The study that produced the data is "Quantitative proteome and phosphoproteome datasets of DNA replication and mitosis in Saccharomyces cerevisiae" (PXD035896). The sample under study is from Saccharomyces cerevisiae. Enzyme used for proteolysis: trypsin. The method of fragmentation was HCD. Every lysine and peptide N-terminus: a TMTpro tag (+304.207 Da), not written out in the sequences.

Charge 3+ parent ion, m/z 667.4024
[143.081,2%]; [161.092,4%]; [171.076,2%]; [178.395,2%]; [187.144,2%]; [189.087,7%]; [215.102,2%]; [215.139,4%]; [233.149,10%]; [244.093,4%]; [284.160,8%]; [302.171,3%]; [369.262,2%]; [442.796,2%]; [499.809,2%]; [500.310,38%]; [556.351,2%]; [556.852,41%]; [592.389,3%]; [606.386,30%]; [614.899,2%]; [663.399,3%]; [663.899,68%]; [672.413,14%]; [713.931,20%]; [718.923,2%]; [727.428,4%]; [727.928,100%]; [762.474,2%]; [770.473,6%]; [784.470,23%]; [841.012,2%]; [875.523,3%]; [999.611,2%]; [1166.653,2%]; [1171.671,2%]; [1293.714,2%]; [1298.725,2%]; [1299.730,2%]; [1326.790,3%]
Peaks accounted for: 727.93 -> b7++, 663.90 -> b6++, 556.85 -> b4++, 500.31 -> b3++, 606.39 -> b5++, 784.47 -> b8++, 233.15 -> y2, 189.09 -> internal ST, 244.09 -> internal DQ, 215.14 -> y2-H2O, 161.09 -> internal ST-CO, 875.52 -> b10-H2O++, 302.17 -> y3-H2O, 1326.79 -> b6, 171.08 -> internal ST-H2O, 369.26 -> b1++, 215.10 -> internal VD, 841.01 -> b9++, 442.80 -> b2++, 718.92 -> b7-H2O++, 999.61 -> b3
First choice: KFDIVDQLLSTL
Confidence: high
Other possibilities: none
Chemical formula: C80[13C]14H156N16[15N]4O26
Calculated monoisotopic mass: 1999.1851 Da
Precursor mass error: +0.1 ppm
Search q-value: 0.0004
Taxon: Saccharomyces cerevisiae
Neutral mass: 1999.185 Da
Residues whose order the peaks leave open: T11-L12